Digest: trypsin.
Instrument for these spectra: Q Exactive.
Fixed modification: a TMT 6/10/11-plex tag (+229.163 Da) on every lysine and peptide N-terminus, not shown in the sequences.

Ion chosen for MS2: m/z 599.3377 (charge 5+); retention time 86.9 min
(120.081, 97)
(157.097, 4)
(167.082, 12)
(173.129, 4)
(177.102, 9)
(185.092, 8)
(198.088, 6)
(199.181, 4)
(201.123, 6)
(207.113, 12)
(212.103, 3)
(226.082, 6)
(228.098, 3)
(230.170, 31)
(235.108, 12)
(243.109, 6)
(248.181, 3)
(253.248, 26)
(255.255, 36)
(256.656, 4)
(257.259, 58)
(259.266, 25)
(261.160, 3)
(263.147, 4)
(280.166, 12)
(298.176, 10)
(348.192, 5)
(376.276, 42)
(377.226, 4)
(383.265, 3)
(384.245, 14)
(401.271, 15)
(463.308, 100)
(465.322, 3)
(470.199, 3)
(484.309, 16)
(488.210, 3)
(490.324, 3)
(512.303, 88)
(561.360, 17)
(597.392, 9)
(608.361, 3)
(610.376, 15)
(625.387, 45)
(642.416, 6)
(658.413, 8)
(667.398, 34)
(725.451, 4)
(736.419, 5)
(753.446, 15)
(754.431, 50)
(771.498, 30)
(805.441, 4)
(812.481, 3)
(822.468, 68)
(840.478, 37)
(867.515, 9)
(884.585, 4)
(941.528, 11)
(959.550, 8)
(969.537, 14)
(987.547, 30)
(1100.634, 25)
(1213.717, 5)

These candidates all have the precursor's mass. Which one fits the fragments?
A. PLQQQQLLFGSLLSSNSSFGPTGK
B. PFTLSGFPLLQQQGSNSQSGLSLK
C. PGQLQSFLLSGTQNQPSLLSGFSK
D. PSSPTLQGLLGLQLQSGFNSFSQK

C, sequence PGQLQSFLLSGTQNQPSLLSGFSK. Count the b and y ions that match: 1 for A, 1 for B, 14 for C and 2 for D.

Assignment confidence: 0.99
Fragment annotation: y2 463.31; imm(F) 120.08; b3 512.30; b6-H2O 822.47; y5 754.43; b4 625.39; y1 376.28; b6 840.48; y4 667.40; tag ion 230.17; b7 987.55; b8 1100.63; a3 484.31; b5 753.45; y3 610.38; b7-H2O 969.54; b2 384.25; internal SF 235.11; internal PSL-H2O 280.17; internal PS-H2O 167.08; internal SF-CO 207.11; internal PSL 298.18; y6 867.52; a4 597.39; internal PS 185.09; a7 959.55; internal QN 243.11; internal LS 201.12; b5-NH3 736.42; b9 1213.72; internal SFL 348.19; internal LS-CO 173.13; a5 725.45; internal PS-CO 157.10; b4-NH3 608.36; a6 812.48; internal FL 261.16